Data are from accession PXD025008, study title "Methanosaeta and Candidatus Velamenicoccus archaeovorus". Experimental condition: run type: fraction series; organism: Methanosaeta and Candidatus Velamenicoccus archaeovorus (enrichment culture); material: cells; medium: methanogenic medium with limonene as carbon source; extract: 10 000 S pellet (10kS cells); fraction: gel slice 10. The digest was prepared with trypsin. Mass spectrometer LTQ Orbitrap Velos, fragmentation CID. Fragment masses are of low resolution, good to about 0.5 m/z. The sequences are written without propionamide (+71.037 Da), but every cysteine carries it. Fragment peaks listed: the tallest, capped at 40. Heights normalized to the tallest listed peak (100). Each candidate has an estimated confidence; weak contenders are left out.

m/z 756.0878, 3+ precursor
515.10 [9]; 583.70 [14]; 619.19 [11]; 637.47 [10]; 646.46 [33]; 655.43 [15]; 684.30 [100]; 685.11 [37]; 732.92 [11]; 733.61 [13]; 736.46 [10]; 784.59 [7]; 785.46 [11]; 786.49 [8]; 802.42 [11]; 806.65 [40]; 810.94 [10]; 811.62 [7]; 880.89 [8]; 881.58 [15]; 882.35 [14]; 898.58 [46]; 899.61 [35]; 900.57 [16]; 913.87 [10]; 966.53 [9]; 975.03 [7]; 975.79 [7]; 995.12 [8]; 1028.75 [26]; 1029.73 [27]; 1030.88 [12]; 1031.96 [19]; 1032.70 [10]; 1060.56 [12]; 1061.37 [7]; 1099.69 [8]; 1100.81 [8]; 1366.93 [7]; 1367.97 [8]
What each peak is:
y6 646.46
y13 1367.97
y13 2+ 684.30
y14 2+ 732.92
y15 2+ 806.65
y17 2+ 913.87
b6 655.43
b7 802.42
b15 2+ 810.94
b20 2+ 1060.56
b6-H2O 637.47
b7-H2O 784.59
b8-H2O 881.58
b10-H2O 1099.69
b19-H2O 2+ 995.12
Best match: IDVLTIFPSMFGSVLGESIIK
How sure: 90%
Modifications: none
Elemental formula: C106H172N22O30S
Calculated monoisotopic mass: 2265.2330 Da
Precursor mass error: +3.8 ppm
Share of listed intensity explained: 44%
Bond coverage: 6 of 20
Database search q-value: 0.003
Neutral mass: 2265.242 Da